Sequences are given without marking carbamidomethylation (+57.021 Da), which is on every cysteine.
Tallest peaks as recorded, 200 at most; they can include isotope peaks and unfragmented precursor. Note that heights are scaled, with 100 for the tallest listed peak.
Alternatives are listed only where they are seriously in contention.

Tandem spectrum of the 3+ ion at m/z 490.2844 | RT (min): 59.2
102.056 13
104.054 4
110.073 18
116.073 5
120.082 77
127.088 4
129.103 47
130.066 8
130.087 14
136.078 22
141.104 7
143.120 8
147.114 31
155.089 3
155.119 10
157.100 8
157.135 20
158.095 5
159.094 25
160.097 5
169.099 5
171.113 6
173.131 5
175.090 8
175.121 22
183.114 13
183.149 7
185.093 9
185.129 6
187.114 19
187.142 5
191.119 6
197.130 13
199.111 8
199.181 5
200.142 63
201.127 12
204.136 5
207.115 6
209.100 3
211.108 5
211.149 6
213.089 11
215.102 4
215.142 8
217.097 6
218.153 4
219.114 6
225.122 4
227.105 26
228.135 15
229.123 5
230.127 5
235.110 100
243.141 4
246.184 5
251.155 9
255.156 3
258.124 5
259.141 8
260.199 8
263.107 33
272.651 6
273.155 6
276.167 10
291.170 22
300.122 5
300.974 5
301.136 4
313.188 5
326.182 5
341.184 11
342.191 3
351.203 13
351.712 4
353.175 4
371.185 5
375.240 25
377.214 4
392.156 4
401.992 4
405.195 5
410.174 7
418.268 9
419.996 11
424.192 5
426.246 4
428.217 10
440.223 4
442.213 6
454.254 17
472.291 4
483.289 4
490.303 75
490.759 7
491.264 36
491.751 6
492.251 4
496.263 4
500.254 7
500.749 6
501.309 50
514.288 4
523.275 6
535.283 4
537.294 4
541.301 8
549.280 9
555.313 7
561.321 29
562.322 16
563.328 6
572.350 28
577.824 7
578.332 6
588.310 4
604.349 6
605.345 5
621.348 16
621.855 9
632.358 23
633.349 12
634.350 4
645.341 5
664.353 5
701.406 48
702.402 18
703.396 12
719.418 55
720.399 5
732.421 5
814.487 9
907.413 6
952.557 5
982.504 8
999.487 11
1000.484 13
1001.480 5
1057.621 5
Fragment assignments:
147.114 → y1
260.199 → y2
418.268 → y4
604.349 → y5
701.406 → y6
351.203 → y6++
814.487 → y7
1057.621 → y9
577.824 → y10++
621.348 → y11++
228.135 → b2
129.103 → y1-H2O
130.087 → y1-NH3
201.127 → y4-NH3++
211.108 → b2-NH3
200.142 → a2
300.122 → SPD internal
341.184 → PDK internal
428.217 → SPDK internal
442.213 → PWSA internal
159.094 → imm(W)
160.097 → imm(W) isotope
342.191 → PDK internal isotope
578.332 → y10++ isotope
621.855 → y11++ isotope
Hits:
1) NISPDKIPWSALK: 0.99
Modified residues: none
Formula: C68H109N17O19
Error: +15.5 ppm
Cleavages seen: 9 of 12
Taxon: Homo sapiens
Precursor neutral mass: 1467.831 Da
Peptide ends: one end was not made by the enzyme
Order taken from the database: N1-I2, D5-K6, S10-A11

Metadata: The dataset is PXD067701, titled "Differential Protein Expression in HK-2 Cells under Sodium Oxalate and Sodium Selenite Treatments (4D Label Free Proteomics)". Sample species: Homo sapiens. Conditions of this sample: strain: HK-2; material: cells. Digestion: trypsin. The mass spectrometer used was Q Exactive, with HCD as the fragmentation method.